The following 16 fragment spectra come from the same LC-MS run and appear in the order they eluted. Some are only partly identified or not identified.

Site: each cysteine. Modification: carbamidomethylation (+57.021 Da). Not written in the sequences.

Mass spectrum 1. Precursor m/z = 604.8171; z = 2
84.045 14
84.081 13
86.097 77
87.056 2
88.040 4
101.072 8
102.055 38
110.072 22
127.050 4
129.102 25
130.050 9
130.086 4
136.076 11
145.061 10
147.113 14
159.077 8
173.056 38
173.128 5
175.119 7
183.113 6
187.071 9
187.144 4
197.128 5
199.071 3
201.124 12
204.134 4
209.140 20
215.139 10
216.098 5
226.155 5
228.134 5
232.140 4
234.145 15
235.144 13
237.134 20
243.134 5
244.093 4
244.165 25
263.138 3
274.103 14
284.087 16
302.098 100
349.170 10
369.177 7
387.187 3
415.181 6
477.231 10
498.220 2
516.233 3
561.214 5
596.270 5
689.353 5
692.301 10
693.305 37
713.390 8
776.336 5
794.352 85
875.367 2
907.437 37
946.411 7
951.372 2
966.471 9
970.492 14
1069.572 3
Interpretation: HVQEPVSGTPR with an M+2 precursor
P(correct): 0.30
Next best: something unlisted (confidence 0.70)
Peak labels:
175.119  y1
713.390  y7
970.492  y9
237.134  b2
209.140  a2
84.045  immonium E-H2O
101.072  immonium Q
102.055  immonium E
110.072  immonium H

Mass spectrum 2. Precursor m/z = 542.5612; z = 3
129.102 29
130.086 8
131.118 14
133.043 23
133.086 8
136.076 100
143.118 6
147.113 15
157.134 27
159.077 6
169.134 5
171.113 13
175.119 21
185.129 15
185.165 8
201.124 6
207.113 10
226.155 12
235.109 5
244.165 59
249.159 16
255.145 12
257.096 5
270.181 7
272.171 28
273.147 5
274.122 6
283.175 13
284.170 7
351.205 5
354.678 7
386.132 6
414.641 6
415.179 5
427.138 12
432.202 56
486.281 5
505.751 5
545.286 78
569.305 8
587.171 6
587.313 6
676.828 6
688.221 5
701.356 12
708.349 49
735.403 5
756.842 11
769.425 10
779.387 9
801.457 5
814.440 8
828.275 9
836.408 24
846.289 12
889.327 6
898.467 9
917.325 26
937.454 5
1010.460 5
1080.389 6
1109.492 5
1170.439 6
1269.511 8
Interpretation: CEHCTTGAYLCPR with an M+1 precursor
P(correct): 0.99
Peak labels:
175.119  y1
272.171  y2
432.202  y3
545.286  y4
273.147  y4(2+)
708.349  y5
354.678  y5(2+)
779.387  y6
836.408  y7
937.454  y8
427.138  b3
587.171  b4
688.221  b5
846.289  b7
917.325  b8
1080.389  b9
255.145  y2-NH3
415.179  y3-NH3
386.132  b6-H2O(2+)
828.275  b7-H2O
414.641  b7-H2O(2+)
133.043  a1
889.327  a8
159.077  internal TG
207.113  internal AY-CO
235.109  internal AY
274.122  internal LC
136.076  immonium Y

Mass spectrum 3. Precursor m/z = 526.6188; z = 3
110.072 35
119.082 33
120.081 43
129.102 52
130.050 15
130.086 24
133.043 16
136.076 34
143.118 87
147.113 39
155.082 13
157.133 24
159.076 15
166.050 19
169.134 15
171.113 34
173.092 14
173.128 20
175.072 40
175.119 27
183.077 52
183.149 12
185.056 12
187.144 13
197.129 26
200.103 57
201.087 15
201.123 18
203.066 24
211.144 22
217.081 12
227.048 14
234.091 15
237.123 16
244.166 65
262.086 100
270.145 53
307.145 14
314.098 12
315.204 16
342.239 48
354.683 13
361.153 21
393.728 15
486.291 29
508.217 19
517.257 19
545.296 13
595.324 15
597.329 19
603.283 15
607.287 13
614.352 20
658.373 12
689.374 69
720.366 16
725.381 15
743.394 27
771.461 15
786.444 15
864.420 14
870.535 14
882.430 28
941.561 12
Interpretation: AQPSDHAVLLTEAPK with an M+1 precursor
P(correct): 0.99
Peak labels:
147.113  y1
244.166  y2
315.204  y3
545.296  y5
658.373  y6
771.461  y7
870.535  y8
941.561  y9
597.329  y11(2+)
689.374  y13(2+)
200.103  b2
129.102  y1-H2O
130.086  y1-NH3
183.077  b2-NH3
508.217  internal PSDHA
607.287  internal PSDHAV
110.072  immonium H

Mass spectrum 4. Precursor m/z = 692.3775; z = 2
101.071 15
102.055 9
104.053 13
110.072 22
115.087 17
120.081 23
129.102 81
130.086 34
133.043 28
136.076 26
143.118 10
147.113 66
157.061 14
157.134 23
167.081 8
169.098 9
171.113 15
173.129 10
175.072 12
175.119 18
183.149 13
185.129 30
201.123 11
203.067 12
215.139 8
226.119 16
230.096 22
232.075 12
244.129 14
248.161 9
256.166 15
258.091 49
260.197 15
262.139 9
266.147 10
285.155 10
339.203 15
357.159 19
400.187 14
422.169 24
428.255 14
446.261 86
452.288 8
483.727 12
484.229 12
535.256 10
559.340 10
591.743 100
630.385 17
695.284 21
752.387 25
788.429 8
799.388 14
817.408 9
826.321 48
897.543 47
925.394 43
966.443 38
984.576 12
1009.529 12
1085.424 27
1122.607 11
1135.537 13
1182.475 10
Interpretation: IGNDSPAVAIPTTK
P(correct): 0.99
Peak labels:
147.113  y1
248.161  y2
446.261  y4
559.340  y5
630.385  y6
897.543  y9
984.576  y10
171.113  b2
285.155  b3
400.187  b4
129.102  y1-H2O
130.086  y1-NH3
428.255  y4-H2O
143.118  a2
339.203  internal PAVA
452.288  internal PAVAI

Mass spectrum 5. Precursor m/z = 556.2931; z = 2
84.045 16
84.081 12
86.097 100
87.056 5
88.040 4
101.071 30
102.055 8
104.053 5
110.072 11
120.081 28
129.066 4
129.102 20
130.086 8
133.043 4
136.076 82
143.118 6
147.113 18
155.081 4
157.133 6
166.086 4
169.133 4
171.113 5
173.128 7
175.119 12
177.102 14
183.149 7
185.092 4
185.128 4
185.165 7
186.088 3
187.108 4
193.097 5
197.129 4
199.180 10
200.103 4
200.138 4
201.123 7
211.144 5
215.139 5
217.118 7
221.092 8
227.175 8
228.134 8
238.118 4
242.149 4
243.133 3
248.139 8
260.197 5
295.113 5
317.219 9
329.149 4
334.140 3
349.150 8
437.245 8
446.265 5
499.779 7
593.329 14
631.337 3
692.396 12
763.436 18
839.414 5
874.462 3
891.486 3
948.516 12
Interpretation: YGQAVFEGLK
P(correct): 0.99
Peak labels:
147.113  y1
260.197  y2
317.219  y3
446.265  y4
593.329  y5
692.396  y6
763.436  y7
891.486  y8
948.516  y9
221.092  b2
349.150  b3
129.102  y1-H2O
130.086  y1-NH3
874.462  y8-NH3
437.245  y8-H2O(2+)
193.097  a2
143.118  internal AV-CO
171.113  internal AV
186.088  internal GQ
200.103  internal QA
334.140  internal FEG
84.045  immonium E-H2O
84.081  immonium K-NH3
86.097  immonium L/I
101.071  immonium Q
102.055  immonium E
120.081  immonium F
136.076  immonium Y

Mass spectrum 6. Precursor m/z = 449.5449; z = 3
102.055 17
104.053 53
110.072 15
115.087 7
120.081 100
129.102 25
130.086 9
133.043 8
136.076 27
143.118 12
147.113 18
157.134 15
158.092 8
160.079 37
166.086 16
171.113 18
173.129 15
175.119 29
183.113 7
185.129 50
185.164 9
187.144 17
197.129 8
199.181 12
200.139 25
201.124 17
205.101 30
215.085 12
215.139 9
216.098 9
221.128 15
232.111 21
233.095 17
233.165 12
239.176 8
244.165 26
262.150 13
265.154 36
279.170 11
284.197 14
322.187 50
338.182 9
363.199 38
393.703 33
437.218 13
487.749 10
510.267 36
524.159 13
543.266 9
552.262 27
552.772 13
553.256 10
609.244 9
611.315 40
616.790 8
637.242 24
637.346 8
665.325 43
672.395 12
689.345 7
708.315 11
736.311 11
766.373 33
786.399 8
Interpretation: NEEELVTFTSR with a sodium ion in place of a proton (+21.982 Da); the site is not settled
P(correct): 0.90
Peak labels:
175.119  y1
262.150  y2
363.199  y3
510.267  y4
611.315  y5
487.749  y8(2+)
616.790  y10(2+)
524.159  b4
637.242  b5
736.311  b6
158.092  y1-NH3
543.266  y9-H2O(2+)
216.098  a2
609.244  a5
708.315  a6
102.055  immonium E
120.081  immonium F

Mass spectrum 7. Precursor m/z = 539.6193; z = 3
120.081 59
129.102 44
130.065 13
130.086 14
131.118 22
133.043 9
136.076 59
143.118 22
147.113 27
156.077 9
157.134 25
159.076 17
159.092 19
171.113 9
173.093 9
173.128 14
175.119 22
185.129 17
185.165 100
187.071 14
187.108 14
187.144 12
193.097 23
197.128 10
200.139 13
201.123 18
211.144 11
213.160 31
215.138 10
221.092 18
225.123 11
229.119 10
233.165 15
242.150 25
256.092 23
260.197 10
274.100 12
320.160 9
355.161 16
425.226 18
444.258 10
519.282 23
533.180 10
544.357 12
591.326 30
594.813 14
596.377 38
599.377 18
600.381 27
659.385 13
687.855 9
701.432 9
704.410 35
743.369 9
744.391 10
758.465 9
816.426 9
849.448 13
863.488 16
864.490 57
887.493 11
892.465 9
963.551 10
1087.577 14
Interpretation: LQWTAEEVDQKLR with an M+1 precursor
P(correct): 0.99
Peak labels:
175.119  y1
544.357  y4
659.385  y5
887.493  y7
1087.577  y9
594.813  y10(2+)
687.855  y11(2+)
242.150  b2
200.139  y3-NH3(2+)
743.369  y12-NH3(2+)
225.123  b2-NH3
159.092  immonium W

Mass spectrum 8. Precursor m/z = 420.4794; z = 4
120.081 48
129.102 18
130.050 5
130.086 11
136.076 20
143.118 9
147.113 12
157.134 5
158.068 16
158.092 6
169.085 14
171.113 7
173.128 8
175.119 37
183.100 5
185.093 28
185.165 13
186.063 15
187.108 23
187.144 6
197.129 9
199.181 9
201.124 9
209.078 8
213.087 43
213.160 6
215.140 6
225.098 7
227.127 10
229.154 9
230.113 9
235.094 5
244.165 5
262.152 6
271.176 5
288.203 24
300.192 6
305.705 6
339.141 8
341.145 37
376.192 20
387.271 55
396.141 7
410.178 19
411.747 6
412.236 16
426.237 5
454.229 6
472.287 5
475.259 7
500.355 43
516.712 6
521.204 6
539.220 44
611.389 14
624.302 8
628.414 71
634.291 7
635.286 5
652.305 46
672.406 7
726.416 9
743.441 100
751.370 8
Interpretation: HSNAELVSPDQIVLR with an M+1 precursor
P(correct): 0.99
Peak labels:
175.119  y1
288.203  y2
387.271  y3
500.355  y4
628.414  y5
743.441  y6
225.098  b2
339.141  b3
410.178  b4
539.220  b5
652.305  b6
751.370  b7
376.192  b7(2+)
158.092  y1-NH3
271.176  y2-NH3
611.389  y5-NH3
726.416  y6-NH3
411.747  y7-H2O(2+)
412.236  y7-NH3(2+)
634.291  b6-H2O
185.093  internal SP
185.165  internal LV-CO
187.108  internal VS
213.087  internal PD
213.160  internal LV
300.192  internal LVS
341.145  internal PDQ
454.229  internal PDQI

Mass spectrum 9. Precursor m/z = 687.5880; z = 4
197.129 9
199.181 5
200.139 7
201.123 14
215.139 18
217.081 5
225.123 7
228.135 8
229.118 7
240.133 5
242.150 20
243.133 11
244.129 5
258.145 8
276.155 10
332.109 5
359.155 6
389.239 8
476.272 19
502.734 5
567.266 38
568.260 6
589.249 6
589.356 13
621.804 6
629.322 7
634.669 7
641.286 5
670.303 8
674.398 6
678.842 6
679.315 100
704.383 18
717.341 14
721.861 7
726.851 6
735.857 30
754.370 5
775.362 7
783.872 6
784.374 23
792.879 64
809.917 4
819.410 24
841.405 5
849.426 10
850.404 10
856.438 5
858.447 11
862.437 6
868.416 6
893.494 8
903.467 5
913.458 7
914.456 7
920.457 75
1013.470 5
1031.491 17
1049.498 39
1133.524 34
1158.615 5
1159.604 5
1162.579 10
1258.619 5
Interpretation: KDDTEKPVGGTGGDLNLETDDLSIEK with an M+1 precursor
P(correct): 0.99
Peak labels:
276.155  y2
389.239  y3
476.272  y4
589.356  y5
704.383  y6
819.410  y7
920.457  y8
1049.498  y9
1162.579  y10
244.129  b2
359.155  b3
589.249  b5
717.341  b6
913.458  b8
621.804  b13(2+)
679.315  b14(2+)
735.857  b15(2+)
792.879  b16(2+)
849.426  b17(2+)
258.145  y2-H2O
1031.491  y9-H2O
1258.619  y11-H2O
670.303  b14-H2O(2+)
726.851  b15-H2O(2+)
783.872  b16-H2O(2+)
1013.470  b20-NH3(2+)
197.129  internal PV
200.139  internal LN-CO
201.123  internal LS
215.139  internal LE-CO
217.081  internal DT
225.123  internal LE-H2O
228.135  internal LN
229.118  internal DL
243.133  internal LE
332.109  internal DDT
784.374  b16-H2O(2+) 13C
914.456  b8 13C

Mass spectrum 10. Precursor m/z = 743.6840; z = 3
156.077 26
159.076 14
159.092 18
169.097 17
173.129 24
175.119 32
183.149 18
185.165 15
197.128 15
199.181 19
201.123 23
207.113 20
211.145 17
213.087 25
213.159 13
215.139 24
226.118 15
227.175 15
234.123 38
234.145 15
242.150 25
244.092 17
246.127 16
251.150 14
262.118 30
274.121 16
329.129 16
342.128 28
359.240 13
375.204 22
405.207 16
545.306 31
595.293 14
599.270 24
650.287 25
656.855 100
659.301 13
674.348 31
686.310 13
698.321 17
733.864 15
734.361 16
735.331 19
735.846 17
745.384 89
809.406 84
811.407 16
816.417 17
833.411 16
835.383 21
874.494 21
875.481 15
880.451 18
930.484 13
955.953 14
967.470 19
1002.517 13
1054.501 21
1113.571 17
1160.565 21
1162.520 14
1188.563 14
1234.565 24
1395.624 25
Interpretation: NFITTGAQPDESSAPLSYDSK with an M+1 precursor
P(correct): 0.99
Peak labels:
234.145  y2
599.270  y5
809.406  y7
405.207  y7(2+)
880.451  y8
967.470  y9
1054.501  y10
1395.624  y13
698.321  y13(2+)
262.118  b2
375.204  b3
833.411  b8
930.484  b9
234.123  a2
342.128  internal PDE

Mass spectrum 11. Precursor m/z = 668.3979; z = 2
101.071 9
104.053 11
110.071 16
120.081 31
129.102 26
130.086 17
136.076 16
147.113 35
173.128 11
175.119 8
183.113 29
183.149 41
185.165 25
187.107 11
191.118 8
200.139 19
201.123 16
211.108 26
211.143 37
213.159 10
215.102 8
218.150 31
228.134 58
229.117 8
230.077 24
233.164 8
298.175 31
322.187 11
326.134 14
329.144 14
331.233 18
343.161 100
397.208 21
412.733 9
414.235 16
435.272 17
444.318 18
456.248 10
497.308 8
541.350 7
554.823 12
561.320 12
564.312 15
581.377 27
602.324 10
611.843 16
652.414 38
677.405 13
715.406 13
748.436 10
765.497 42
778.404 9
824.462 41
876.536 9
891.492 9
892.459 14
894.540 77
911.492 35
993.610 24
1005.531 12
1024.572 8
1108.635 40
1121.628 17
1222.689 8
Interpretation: VIPLSPADVVAPR with an M+2 precursor
P(correct): 0.85
Next best: something unlisted (confidence 0.15)
Peak labels:
175.119  y1
541.350  y5
824.462  y8
412.733  y8(2+)
911.492  y9
456.248  y9(2+)
1024.572  y10
1121.628  y11
561.320  y11(2+)
213.159  b2
185.165  a2

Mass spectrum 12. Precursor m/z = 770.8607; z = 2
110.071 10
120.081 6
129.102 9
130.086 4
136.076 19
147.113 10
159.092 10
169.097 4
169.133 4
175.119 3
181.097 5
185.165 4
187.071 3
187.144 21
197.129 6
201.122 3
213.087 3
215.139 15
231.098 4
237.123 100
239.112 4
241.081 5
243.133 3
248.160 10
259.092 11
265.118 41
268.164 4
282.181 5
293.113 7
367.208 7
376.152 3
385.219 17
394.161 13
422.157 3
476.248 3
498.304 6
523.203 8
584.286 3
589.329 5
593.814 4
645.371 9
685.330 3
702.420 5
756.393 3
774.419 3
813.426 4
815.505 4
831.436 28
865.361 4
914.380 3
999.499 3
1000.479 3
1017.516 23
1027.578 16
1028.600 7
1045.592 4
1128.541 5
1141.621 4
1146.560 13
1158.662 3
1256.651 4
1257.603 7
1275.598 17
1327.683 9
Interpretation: TYEEWGEFLHTK with an M+1 precursor
P(correct): 0.99
Peak labels:
147.113  y1
248.160  y2
385.219  y3
498.304  y4
645.371  y5
774.419  y6
831.436  y7
1017.516  y8
1146.560  y9
1275.598  y10
265.118  b2
394.161  b3
523.203  b4
129.102  y1-H2O
130.086  y1-NH3
367.208  y3-H2O
813.426  y7-H2O
999.499  y8-H2O
1128.541  y9-H2O
376.152  b3-H2O
237.123  a2
187.071  internal GE
231.098  internal EE-CO
239.112  internal HT
241.081  internal EE-H2O
259.092  internal EE
293.113  internal YE
422.157  internal YEE
110.071  immonium H
120.081  immonium F
136.076  immonium Y
159.092  immonium W

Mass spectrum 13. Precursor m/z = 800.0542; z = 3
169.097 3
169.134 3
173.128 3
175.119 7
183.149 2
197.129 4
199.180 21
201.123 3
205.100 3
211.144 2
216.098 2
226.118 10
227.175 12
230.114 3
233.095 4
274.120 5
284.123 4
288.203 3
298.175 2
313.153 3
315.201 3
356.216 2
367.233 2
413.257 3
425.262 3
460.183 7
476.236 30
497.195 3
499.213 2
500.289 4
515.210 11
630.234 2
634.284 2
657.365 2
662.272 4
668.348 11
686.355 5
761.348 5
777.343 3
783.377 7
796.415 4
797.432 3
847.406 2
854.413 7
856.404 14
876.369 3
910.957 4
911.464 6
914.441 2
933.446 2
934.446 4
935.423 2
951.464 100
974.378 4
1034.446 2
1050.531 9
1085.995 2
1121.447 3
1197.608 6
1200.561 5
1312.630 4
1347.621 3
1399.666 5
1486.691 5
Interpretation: LLWSADPQSSDFVPADNEHIR with an M+1 precursor
P(correct): 0.99
Peak labels:
175.119  y1
288.203  y2
425.262  y3
668.348  y5
783.377  y6
854.413  y7
951.464  y8
476.236  y8(2+)
1050.531  y9
1197.608  y10
1312.630  y11
1399.666  y12
1486.691  y13
856.404  y15(2+)
1085.995  y19(2+)
227.175  b2
413.257  b3
500.289  b4
686.355  b6
911.464  b8
1200.561  b11
1347.621  b12
933.446  y8-H2O
934.446  y8-NH3
847.406  y15-H2O(2+)
199.180  a2
169.097  internal PA
169.134  internal VP-CO
197.129  internal VP
216.098  internal QS
226.118  internal PQ
274.120  internal WS
284.123  internal ADP
313.153  internal PQS
460.183  internal WSAD
515.210  internal PQSSD

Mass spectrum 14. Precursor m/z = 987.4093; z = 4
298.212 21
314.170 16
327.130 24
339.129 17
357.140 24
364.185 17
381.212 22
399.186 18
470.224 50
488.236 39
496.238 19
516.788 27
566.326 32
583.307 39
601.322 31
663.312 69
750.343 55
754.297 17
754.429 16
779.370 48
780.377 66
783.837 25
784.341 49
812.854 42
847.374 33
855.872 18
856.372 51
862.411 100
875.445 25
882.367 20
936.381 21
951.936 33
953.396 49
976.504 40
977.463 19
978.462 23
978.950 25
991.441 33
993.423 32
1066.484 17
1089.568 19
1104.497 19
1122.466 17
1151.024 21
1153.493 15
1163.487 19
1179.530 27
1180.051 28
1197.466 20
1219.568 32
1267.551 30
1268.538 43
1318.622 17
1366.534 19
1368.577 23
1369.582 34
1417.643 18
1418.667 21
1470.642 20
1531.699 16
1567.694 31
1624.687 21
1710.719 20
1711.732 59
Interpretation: ADTSILPNDPTNDQAPDYNTCEFDEENESPDHPTP with an M+1 precursor
P(correct): 0.55
Next best: something unlisted (confidence 0.45)
Peak labels:
314.170  y3
663.312  y6
750.343  y7
993.423  y9
1122.466  y10
1366.534  y12
488.236  b5
601.322  b6
357.140  b4-H2O
470.224  b5-H2O
583.307  b6-H2O
327.130  internal PND

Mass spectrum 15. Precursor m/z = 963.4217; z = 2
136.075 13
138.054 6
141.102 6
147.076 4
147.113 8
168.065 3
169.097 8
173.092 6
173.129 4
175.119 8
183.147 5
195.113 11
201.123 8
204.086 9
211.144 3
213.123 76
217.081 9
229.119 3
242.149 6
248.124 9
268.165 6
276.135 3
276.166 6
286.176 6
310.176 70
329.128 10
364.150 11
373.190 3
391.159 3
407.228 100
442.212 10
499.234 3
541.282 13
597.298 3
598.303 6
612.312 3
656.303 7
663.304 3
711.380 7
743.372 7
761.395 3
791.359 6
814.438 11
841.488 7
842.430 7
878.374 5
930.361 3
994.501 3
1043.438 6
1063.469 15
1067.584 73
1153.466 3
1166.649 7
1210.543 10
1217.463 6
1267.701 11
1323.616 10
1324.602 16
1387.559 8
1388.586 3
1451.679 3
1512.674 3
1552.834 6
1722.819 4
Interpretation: GLPACLVDDDDTDMPPPP with an M+1 precursor
P(correct): 0.90
Peak labels:
213.123  y2
310.176  y3
407.228  y4
268.165  b3
499.234  b5
612.312  b6
711.380  b7
1387.559  b13
195.113  y2-H2O
1153.466  b11-H2O
329.128  internal PAC
373.190  internal CLV
442.212  internal LPAC
541.282  internal PACLV
656.303  internal PACLVD

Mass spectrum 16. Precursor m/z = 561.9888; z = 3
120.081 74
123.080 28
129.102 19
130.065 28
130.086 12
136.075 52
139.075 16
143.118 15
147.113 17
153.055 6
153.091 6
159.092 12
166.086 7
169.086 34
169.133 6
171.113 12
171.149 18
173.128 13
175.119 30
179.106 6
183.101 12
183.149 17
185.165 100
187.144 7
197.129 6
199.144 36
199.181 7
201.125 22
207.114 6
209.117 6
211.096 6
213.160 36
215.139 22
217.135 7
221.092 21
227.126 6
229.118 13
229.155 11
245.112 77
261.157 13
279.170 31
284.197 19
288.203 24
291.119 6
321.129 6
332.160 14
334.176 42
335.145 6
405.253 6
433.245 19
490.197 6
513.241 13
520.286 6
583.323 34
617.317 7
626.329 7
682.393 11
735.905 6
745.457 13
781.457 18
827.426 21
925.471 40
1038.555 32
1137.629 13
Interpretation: IVGYIVLGELLHDNK with an M+1 precursor
P(correct): 0.99
Peak labels:
147.113  y1
261.157  y2
513.241  y4
626.329  y5
925.471  y8
1038.555  y9
1137.629  y10
735.905  y13(2+)
213.160  b2
433.245  b4
129.102  y1-H2O
130.086  y1-NH3
185.165  a2
405.253  a4
334.176  internal GYI
136.075  immonium Y

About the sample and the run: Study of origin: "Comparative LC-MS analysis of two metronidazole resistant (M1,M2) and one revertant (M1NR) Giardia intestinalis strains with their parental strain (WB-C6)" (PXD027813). The sample under study is from Giardia lamblia ATCC 50803. The digesting enzyme was trypsin. Fragment spectra were generated by HCD and measured on Q Exactive Plus.